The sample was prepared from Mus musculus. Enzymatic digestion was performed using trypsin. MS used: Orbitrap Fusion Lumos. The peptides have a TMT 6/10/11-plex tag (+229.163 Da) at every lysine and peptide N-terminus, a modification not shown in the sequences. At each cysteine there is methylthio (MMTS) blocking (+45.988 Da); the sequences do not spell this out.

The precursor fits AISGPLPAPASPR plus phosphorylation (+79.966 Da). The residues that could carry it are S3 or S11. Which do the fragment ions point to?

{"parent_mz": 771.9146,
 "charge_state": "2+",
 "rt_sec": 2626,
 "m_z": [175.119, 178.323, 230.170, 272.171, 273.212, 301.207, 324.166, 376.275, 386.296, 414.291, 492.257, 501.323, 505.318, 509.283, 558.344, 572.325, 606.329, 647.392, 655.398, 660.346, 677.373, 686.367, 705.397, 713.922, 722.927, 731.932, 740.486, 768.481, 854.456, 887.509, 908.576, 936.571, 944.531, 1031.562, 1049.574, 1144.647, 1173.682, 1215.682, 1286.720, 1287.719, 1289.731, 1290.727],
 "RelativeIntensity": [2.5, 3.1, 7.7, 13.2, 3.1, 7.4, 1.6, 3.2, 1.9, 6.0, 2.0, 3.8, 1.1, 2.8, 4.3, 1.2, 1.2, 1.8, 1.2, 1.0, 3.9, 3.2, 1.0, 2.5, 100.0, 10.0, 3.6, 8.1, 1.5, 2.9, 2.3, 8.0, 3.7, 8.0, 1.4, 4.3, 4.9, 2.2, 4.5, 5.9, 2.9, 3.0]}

Compatible with b_4 at 558.344, b_6 at 768.481 and b_8 at 936.571: S11. Not compatible: S3. It sits on S11: AISGPLPAPAS(+79.97)PR.

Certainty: almost certain, 99%
Fragment ions:
y_1 175.119
y_2 272.171
b_1 301.207
b_2 414.291
b_3 501.323
b_4 558.344
b_5 655.398
b_6 768.481
b_8 936.571
y_5-H3PO4 509.283
y_7-H3PO4 677.373
y_9-H3PO4 887.509
y_10-H3PO4 944.531
y_11-H3PO4 1031.562
y_12-H3PO4 1144.647
b_11-H3PO4 1173.682
a_1 273.212
a_2 386.296
a_6 740.486
a_8 908.576
prec-H3PO4++ 722.927
intact tag 230.170